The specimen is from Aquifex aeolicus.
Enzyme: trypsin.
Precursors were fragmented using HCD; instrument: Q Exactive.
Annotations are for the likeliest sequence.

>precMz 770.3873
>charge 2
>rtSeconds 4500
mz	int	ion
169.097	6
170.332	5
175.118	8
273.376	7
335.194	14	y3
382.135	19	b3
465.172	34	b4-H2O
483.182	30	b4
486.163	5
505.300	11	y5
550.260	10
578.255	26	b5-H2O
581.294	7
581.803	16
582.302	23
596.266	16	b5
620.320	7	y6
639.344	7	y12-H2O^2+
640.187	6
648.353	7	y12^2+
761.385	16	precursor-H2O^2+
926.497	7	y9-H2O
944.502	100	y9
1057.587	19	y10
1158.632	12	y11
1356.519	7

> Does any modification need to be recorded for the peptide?
No, none.

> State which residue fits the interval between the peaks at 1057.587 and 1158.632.
They sit 101.045 apart, and that matches threonine (T) (residue mass 101.048).

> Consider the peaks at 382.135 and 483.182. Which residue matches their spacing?
The gap is 101.047, which matches threonine (T), residue mass 101.048.

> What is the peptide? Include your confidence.
1) DEHTIPLNDGISTK - confident

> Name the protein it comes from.
DNA-directed RNA polymerase subunit beta' (rpoC, O67763), residues 155 to 168.

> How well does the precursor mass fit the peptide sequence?
The calculated m/z is 770.3861, so the error is +1.6 ppm.